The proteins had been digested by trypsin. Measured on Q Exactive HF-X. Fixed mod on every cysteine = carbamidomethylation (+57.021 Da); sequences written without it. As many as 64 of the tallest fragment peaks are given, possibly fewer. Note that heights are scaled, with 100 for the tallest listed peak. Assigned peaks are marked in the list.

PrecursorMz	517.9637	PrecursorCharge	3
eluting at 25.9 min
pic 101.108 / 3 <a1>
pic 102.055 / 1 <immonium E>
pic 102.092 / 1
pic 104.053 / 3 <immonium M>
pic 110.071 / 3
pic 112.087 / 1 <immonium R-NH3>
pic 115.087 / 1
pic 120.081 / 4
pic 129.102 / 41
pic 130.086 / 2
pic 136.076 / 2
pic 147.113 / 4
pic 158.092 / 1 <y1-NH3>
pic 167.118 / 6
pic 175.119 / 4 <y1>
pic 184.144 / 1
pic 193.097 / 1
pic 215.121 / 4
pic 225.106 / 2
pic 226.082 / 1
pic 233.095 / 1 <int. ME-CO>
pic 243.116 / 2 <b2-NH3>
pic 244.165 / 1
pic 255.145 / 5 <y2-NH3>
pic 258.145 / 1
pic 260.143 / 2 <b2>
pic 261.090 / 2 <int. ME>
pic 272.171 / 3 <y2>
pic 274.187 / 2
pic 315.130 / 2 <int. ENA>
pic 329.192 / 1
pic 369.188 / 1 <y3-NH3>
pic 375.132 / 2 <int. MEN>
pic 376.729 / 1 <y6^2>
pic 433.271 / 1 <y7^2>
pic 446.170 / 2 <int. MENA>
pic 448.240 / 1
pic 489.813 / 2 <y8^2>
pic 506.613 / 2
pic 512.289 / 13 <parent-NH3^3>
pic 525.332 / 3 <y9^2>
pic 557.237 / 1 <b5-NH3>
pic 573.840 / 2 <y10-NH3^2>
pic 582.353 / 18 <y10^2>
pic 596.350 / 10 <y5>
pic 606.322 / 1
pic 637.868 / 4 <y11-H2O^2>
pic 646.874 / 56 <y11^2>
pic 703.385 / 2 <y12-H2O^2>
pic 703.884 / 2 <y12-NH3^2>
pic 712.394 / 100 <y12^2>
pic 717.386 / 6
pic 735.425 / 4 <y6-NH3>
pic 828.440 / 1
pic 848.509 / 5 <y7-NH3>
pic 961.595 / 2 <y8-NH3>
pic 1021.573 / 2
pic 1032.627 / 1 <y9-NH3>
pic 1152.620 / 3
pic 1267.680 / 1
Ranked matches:
#1 KMENALIRPINPR (99%)
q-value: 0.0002
Stretches of unproven order: P9-N11